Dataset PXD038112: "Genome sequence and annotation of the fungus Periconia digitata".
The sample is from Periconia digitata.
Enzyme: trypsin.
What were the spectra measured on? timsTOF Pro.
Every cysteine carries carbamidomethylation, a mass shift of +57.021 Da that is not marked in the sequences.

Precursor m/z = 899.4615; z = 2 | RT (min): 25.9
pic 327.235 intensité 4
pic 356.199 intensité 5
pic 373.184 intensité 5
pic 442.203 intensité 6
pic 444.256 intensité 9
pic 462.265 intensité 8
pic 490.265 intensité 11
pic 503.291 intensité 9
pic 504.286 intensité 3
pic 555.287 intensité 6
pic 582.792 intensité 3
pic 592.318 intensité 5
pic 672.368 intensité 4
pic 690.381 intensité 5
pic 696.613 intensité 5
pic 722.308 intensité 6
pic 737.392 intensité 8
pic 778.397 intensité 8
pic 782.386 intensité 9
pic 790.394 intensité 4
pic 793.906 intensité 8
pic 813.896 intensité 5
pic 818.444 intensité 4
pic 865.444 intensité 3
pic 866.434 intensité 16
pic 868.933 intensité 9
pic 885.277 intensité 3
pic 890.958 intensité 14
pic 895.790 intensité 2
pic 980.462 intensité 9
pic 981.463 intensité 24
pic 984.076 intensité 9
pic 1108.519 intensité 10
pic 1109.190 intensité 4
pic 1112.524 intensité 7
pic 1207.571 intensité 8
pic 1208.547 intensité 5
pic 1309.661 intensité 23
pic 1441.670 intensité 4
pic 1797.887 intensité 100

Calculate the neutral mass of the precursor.
That works out to 1796.908 Da: (m/z − 1.00728) × 2.

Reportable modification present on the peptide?
Nope.

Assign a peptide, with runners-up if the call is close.
AFASITVQDSSTSSLQR
Posterior probability: 0.90

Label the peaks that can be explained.
1797.887	parent
490.265	b5
1108.519	y10
503.291	y4
980.462	y9
1207.571	y11
778.397	y7
690.381	b7
818.444	b8
672.368	b7-H2O
790.394	y15^2
865.444	y8

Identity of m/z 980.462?
Peak m/z 980.462 -> y9: the last 9 residues (DSSTSSLQR), charge 1+.